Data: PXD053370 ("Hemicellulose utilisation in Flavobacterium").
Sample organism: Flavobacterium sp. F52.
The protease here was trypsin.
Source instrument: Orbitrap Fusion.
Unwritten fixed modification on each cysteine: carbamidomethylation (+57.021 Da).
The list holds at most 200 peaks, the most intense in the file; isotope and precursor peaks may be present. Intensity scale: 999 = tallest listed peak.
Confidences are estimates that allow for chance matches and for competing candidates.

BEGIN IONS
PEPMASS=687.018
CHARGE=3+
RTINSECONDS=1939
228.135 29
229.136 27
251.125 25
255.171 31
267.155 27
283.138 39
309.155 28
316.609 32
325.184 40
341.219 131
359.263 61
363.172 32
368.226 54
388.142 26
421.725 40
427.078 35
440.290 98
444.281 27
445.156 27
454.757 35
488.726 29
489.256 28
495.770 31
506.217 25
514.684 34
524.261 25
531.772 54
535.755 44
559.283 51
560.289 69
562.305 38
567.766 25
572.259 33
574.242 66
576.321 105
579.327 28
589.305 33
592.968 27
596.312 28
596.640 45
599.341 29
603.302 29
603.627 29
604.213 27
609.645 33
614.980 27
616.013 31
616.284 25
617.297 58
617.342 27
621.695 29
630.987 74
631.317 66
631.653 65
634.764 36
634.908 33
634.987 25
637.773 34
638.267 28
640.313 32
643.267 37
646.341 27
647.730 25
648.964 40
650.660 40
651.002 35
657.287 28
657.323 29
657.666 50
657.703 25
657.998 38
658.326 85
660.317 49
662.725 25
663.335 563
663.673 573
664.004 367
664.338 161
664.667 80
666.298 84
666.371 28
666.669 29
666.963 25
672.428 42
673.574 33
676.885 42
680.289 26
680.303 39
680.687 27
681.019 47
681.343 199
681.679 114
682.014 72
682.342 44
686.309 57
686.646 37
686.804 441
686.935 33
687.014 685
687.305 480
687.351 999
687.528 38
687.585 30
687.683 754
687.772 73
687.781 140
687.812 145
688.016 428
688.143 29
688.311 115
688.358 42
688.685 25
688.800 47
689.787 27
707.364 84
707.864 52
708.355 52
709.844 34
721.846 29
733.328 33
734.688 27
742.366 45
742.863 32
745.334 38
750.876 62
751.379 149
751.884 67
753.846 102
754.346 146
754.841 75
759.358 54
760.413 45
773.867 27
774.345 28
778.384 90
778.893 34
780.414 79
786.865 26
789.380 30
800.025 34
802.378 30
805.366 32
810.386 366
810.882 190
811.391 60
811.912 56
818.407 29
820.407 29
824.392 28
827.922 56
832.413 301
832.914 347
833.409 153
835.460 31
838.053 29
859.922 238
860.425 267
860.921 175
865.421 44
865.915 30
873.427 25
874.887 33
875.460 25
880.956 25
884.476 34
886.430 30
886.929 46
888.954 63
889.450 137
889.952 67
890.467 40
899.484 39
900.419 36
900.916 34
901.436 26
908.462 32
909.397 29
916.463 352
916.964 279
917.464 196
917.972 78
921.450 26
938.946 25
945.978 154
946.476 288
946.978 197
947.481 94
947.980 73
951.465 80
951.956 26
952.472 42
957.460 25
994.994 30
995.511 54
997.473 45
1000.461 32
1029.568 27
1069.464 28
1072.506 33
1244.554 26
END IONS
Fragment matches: b3+ 283.14, y3+ 359.26, y7++ 454.76, b5+ 559.28, b10-NH3++ 567.77, y9++ 576.32, y14+++ 592.97, y5-H2O+ 599.34, y5+ 617.34, y15+++ 630.99, y15+++ M+1 631.32, y15+++ M+2 631.65, b11++ 640.31, y16+++ 663.34, y16+++ M+1 663.67, y16+++ M+2 664.00, y16+++ M+3 664.34, parent-H2O+++ 681.02, parent-NH3+++ 681.34, parent-NH3+++ M+1 681.68, parent-NH3+++ M+2 682.01, parent+++ 687.01, parent+++ M+1 687.35, parent+++ M+2 687.68, y11++ 707.36, y11++ M+1 707.86, b12++ 721.85, y12-NH3++ 742.37, y12-NH3++ M+1 742.86, y12++ 750.88, y6+ 780.41, y13++ 832.41, y13++ M+1 832.91, y13++ M+2 833.41, y14++ 888.95, b15++ 900.42, b15++ M+1 900.92, y15++ 945.98, y15++ M+1 946.48, y15++ M+2 946.98, y15++ M+3 947.48
Likeliest peptide: APNLYSFDKDKYEEVLK (prob. 99%)
Modifications: none | Elemental formula: C95H143N21O30 | Explained intensity: 42% | Bonds covered: 12 of 16 | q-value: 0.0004 | Measured neutral mass: 2058.032 Da | Residues whose order the peaks leave open: F7-D8, K9-D10, L16-K17